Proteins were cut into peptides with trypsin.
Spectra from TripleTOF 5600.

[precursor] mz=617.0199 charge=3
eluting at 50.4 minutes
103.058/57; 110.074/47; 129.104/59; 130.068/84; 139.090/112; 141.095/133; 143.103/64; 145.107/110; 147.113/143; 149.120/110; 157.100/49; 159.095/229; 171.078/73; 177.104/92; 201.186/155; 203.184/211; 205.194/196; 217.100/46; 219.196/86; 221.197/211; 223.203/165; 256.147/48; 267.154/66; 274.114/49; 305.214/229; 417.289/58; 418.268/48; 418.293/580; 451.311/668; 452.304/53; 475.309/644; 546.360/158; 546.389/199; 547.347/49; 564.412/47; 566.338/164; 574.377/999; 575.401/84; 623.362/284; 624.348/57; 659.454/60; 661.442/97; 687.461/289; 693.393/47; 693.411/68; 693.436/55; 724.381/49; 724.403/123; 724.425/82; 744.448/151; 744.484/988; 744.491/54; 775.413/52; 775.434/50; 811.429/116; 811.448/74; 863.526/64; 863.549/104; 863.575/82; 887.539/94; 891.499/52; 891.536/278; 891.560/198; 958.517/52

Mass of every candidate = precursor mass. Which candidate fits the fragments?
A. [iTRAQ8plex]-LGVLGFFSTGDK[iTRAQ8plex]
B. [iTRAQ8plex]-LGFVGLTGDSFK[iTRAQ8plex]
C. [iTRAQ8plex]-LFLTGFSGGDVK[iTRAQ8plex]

Select A ([iTRAQ8plex]-LGVLGFFSTGDK[iTRAQ8plex]).

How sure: 99%
Ions assigned: {"574.38": "b3", "451.31": "y1", "475.31": "b2", "418.29": "b1", "687.46": "b4", "623.36": "y3", "546.39": "a3", "891.56": "b6", "566.34": "y2", "724.40": "y4", "811.45": "y5", "744.49": "b5", "958.52": "y6"}